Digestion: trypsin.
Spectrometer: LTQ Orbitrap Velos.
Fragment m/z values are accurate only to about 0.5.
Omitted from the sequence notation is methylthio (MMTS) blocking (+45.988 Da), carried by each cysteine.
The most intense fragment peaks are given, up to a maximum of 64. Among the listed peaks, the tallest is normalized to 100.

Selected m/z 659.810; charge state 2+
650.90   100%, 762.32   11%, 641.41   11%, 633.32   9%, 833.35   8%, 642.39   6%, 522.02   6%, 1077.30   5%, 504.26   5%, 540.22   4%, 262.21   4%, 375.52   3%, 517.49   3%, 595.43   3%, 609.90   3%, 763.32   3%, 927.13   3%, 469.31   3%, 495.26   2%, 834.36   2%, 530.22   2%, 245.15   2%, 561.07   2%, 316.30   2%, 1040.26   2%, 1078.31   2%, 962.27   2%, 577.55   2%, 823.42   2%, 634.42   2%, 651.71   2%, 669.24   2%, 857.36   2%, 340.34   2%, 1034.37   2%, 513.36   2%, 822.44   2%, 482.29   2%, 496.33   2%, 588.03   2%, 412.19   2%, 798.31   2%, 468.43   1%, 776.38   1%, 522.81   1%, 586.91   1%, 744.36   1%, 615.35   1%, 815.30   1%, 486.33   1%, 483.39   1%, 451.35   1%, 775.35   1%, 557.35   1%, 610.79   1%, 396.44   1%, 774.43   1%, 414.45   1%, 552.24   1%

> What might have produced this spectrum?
{"QLDEAEEEISR": "99%"}

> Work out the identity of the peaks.
245.15 y(2)-NH3, 262.21 y(2), 469.31 b(4)-NH3, 504.26 y(4), 530.22 y(9)-H2O^2, 540.22 b(5)-NH3, 633.32 y(5), 634.42 y(5) 13C, 650.90 precursor-H2O^2, 762.32 y(6), 763.32 y(6) 13C, 833.35 y(7), 834.36 y(7) 13C